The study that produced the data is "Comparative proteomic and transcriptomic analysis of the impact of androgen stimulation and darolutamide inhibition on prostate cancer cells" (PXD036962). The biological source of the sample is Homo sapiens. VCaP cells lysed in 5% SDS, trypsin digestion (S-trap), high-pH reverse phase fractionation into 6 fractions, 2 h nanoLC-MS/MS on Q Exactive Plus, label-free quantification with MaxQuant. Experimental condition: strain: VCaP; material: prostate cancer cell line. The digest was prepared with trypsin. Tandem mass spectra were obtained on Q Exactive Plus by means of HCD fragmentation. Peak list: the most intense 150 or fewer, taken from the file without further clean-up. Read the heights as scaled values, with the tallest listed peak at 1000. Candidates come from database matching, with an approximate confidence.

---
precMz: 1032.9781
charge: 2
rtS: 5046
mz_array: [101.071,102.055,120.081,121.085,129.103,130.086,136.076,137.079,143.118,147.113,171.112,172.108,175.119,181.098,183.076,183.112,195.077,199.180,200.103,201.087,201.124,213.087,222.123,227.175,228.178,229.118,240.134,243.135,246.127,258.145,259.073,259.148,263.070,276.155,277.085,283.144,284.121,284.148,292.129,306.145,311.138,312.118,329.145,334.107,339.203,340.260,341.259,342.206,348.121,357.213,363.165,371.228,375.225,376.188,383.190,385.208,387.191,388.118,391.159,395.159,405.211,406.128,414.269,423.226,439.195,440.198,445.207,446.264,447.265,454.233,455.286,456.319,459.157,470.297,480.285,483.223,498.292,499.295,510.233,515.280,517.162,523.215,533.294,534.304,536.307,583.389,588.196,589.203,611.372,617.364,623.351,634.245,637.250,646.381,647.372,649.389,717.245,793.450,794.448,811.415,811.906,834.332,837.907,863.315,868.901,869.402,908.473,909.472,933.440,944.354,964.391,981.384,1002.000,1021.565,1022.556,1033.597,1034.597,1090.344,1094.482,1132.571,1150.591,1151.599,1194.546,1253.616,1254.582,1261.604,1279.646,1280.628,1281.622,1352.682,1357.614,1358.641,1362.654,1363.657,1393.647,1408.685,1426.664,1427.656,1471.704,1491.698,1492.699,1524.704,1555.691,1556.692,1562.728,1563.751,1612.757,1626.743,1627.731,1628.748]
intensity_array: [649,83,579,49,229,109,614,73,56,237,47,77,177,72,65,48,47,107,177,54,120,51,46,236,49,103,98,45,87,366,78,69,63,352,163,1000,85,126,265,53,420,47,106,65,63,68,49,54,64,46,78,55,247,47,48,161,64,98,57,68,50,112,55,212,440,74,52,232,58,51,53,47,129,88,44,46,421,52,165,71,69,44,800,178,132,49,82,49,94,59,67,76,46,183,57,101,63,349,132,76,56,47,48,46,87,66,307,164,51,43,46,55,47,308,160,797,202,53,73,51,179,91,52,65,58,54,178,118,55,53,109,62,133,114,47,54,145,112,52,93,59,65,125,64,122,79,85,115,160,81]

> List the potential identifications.
* FYQAEM[Oxidation]EELDFISAVEK (near certain, 99%)

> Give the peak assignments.
101.071 -> imm(Q) | 102.055 -> imm(E) | 120.081 -> imm(F) | 121.085 -> imm(F) isotope | 129.103 -> y1-H2O+ | 130.086 -> y1-NH3+ | 136.076 -> imm(Y) | 137.079 -> imm(Y) isotope | 143.118 -> AV-CO internal | 147.113 -> y1+ | 171.112 -> AV internal | 172.108 -> QA-CO internal | 183.076 -> AE-H2O internal | 183.112 -> IS-H2O internal | 200.103 -> QA internal | 201.087 -> AE internal | 201.124 -> IS internal | 229.118 -> LD internal | 243.135 -> EL internal | 258.145 -> y2-H2O+ | 259.073 -> EM[Oxidation]-H2O internal | 259.148 -> y2-H2O+ isotope | 276.155 -> y2+ | 277.085 -> EM[Oxidation] internal | 283.144 -> a2+ | 284.148 -> a2+ isotope | 292.129 -> YQ internal | 311.138 -> b2+ | 329.145 -> QAE internal | 348.121 -> AEM[Oxidation] internal | 357.213 -> y3-H2O+ | 363.165 -> YQA internal | 371.228 -> ISAV internal | 375.225 -> y3+ | 376.188 -> LDF internal | 388.118 -> EM[Oxidation]E-H2O internal | 406.128 -> EM[Oxidation]E internal | 439.195 -> b3+ | 440.198 -> b3+ isotope | 446.264 -> y4+ | 447.265 -> y4+ isotope | 510.233 -> b4+ | 515.280 -> y5-H2O+ | 533.294 -> y5+ | 646.381 -> y6+ | 793.450 -> y7+ | 794.448 -> y7+ isotope | 868.901 -> y15-H2O++ | 869.402 -> y15-H2O++ isotope | 908.473 -> y8+ | 909.472 -> y8+ isotope | 1021.565 -> y9+ | 1132.571 -> y10-H2O+ | 1150.591 -> y10+ | 1151.599 -> y10+ isotope | 1279.646 -> y11+ | 1408.685 -> y12-H2O+ | 1426.664 -> y12+ | 1427.656 -> y12+ isotope | 1555.691 -> y13+ | 1556.692 -> y13+ isotope | 1626.743 -> y14+

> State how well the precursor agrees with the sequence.
Taking 1032.9772 as the calculated m/z, the error equals +0.9 ppm.

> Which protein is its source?
Serpin B6 (SERPINB6, P35237), residues 113 to 129.

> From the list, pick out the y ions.
y1, y2, y3, y4, y5, y6, y7, y8, y9, y10, y11, y12, y13 and y14.